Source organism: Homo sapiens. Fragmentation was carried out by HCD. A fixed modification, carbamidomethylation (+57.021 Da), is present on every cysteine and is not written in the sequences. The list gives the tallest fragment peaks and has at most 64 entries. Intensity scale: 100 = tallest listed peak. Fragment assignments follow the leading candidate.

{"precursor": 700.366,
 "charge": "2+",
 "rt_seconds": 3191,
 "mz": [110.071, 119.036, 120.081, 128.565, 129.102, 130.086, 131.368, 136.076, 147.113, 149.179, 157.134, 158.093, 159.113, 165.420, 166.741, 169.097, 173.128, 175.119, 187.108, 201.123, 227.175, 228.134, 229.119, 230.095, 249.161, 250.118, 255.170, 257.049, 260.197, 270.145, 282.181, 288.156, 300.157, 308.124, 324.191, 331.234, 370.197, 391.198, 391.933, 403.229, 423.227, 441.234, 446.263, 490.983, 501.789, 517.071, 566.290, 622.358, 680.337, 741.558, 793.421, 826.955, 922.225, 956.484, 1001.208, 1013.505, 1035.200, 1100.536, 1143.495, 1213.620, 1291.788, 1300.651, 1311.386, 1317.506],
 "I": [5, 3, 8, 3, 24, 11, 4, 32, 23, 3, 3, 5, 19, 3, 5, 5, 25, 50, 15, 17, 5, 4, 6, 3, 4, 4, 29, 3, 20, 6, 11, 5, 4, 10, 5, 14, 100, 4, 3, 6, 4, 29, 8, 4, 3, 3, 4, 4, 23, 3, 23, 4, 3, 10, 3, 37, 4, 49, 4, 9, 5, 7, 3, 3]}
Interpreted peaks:
y1+: 175.119
y9+: 1100.536
y8+: 1013.505
Imm-Y: 136.076
internal-SL-CO: 173.128
y6+: 793.421
y5+: 680.337
a2+: 159.113
internal-SL: 201.123
b2+: 187.108
b3-H2O+: 282.181
y7+: 956.484
internal-SGY: 308.124
y10+: 1213.620
y11+: 1300.651
y3+: 403.229
internal-LD: 229.119
internal-SLS-H2O: 270.145
b2-H2O+: 169.097
y1-NH3+: 158.093
internal-SLS: 288.156
internal-IN: 228.134
y4+: 566.290
internal-YIN: 391.198
Top candidate: VSLSGYINYLDR 99%
Modifications: none | Intensity explained: 50% | Neutral mass: 1398.717 Da | Residues whose order the peaks leave open: L10-D11